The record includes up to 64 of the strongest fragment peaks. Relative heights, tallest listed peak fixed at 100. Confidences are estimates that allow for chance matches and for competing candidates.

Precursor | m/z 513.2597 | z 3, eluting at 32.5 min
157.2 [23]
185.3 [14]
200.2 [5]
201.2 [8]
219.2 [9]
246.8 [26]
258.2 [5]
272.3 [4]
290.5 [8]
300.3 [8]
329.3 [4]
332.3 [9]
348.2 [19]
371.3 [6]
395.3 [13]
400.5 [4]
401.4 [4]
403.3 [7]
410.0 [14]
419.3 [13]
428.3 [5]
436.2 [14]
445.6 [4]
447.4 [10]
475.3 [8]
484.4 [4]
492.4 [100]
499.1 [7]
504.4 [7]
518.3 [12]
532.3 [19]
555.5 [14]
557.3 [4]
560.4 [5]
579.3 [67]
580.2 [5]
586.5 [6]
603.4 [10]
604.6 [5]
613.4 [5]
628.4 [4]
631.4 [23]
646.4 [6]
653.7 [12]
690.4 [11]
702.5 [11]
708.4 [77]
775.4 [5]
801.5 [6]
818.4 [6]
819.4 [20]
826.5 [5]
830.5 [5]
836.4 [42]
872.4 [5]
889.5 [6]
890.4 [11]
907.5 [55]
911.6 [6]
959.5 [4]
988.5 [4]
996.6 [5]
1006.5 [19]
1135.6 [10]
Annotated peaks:
a2 or y1-18	157.2
b2	185.3
y4^2	246.8
b3	332.3
y3	395.3
b4	403.3
y4-17	475.3
y4	492.4
b5	532.3
y5	579.3
y5 iso1	580.2
a6	603.4
b6-18	613.4
b6	631.4
y6-18	690.4
b7	702.5
y6	708.4
y7-18	818.4
y7-17	819.4
b8	830.5
y7	836.4
y8-18	889.5
y8-17	890.4
y8	907.5
b9	959.5
y9-18	988.5
y9	1006.5
y10	1135.6
Proposed sequence: ALFAEVAQESPGYR
How sure: secure, 99%
Next best: none
Modified residues: none; Elemental formula: C69H104N18O22; Mass error: +0.0 ppm; Matched intensity: 70%; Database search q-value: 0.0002; Precursor neutral mass: 1536.757 Da; Order not fixed by the main ion series: A1-L2, G12-R14

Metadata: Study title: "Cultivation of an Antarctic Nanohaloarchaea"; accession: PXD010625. Experimental condition: run type: fraction series; organism: Candidatus Nanohaloarchaeum antarcticus with Halorubrum lacusprofundi (enrichment co-culture); material: cells (whole cell protein extract); extract: SDS-PAGE gel slice, in-gel trypsin digest; fraction: gel slice 52-95 kDa. Cleavage enzyme: trypsin. For these measurements the instrument was Orbitrap Fusion Lumos. MS2 resolution: low (0.5 m/z tolerance).